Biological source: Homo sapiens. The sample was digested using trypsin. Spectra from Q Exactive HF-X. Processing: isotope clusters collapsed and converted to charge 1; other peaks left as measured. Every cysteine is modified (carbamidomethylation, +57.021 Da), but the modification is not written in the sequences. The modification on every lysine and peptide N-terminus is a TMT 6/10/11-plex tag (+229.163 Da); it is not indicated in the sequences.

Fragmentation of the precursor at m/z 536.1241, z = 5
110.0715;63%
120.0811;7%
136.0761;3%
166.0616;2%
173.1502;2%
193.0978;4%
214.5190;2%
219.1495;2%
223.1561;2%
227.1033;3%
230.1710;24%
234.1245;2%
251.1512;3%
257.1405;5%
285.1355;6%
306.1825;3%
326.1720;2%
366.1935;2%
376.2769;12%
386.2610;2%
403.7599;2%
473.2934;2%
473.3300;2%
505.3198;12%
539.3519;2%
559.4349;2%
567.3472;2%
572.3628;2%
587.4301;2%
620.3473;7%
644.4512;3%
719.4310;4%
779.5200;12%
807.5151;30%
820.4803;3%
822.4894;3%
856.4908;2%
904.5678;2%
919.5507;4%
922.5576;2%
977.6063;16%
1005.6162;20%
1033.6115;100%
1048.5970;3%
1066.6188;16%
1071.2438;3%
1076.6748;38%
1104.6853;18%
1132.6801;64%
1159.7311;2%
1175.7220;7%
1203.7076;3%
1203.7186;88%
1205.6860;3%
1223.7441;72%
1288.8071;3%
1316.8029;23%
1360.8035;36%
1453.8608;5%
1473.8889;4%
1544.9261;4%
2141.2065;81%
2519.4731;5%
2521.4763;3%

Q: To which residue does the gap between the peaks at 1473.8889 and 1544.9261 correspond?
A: A gap of 71.0372 fits alanine (A), residue mass 71.0371.

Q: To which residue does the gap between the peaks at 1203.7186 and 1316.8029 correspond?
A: A difference of 113.0843 is observed; it matches leucine or isoleucine (L/I), residue mass 113.0841.

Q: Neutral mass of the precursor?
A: Neutral mass: 2675.584 Da; formula: (m/z − 1.00728) × 5.

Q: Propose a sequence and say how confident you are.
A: KGYPEVALHFVKDEK (confidence 99%)

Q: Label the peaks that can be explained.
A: 376.2769 (y1) | 505.3198 (y2) | 620.3473 (y3) | 977.6063 (y4) | 1076.6748 (y5) | 1223.7441 (y6) | 1360.8035 (y7) | 1473.8889 (y8) | 1544.9261 (y9) | 587.4301 (b1) | 644.4512 (b2) | 807.5151 (b3) | 904.5678 (b4) | 1033.6115 (b5) | 1132.6801 (b6) | 1203.7186 (b7) | 1316.8029 (b8) | 1453.8608 (b9) | 559.4349 (a1) | 779.5200 (a3) | 1005.6162 (a5) | 1104.6853 (a6) | 1175.7220 (a7) | 1288.8071 (a8) | 223.1561 (internal LH-CO) | 227.1033 (internal PE) | 251.1512 (internal LH) | 257.1405 (internal HF-CO) | 285.1355 (internal HF) | 326.1720 (internal PEV) | 473.2934 (internal KD) | 572.3628 (internal VKD) | 719.4310 (internal FVKD) | 110.0715 (imm H) | 120.0811 (imm F) | 136.0761 (imm Y) | 230.1710 (tag ion)

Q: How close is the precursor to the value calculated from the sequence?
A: Theory gives m/z 536.1237; the error is then +0.7 ppm.

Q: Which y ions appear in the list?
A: y1, y2, y3, y4, y5, y6, y7, y8 and y9.

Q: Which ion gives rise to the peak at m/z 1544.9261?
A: For m/z 1544.9261, the assignment is y9: the last 9 residues (ALHFVKDEK), charge 1+.